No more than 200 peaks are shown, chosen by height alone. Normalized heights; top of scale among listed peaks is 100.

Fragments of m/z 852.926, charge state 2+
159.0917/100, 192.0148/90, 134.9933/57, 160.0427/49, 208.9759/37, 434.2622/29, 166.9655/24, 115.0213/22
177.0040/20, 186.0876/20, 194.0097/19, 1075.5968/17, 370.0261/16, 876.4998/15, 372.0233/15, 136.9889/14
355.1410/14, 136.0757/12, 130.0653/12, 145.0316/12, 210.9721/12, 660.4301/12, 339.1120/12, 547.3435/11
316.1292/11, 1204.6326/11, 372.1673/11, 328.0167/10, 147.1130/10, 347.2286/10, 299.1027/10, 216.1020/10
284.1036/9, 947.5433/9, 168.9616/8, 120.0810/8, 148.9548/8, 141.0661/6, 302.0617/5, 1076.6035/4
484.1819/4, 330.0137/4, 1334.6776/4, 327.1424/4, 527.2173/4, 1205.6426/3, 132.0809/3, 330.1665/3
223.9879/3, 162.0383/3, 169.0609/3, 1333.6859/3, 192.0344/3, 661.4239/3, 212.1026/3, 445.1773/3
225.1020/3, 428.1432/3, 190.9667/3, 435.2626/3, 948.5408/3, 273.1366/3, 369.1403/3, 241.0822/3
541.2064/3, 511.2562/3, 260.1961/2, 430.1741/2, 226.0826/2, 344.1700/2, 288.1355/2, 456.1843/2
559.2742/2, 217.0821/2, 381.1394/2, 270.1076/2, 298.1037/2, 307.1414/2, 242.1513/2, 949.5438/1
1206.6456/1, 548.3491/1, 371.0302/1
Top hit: ANWEEGAASELLSSLK (prob. 99%)
Modifications: none
Chemical formula: C74H117N19O27
Cleavages seen: 12 of 15
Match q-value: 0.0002
Precursor neutral mass: 1703.837 Da
Order taken from the database: A1-N2, G6-A7, S9-E10
Peaks accounted for:
Imm-W: 159.09
y4: 434.26
b2: 186.09
y11: 1075.60
y8: 876.50
b3-NH3: 355.14
y6: 660.43
y5: 547.34
y12: 1204.63
b3: 372.17
y1: 147.11
y3: 347.23
y9: 947.54
y11 isotope: 1076.60
b4-NH3: 484.18
y13 isotope: 1334.68
y12 isotope: 1205.64
internal SEL: 330.17
b2-NH3: 169.06
y13: 1333.69
y4 isotope: 435.26
y9 isotope: 948.54
y2: 260.20
internal NWE: 430.17
a3: 344.17
y9 2nd isotope: 949.54
y12 2nd isotope: 1206.65
y5 isotope: 548.35

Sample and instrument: The digest was prepared with trypsin. MS/MS acquired on Q Exactive HF.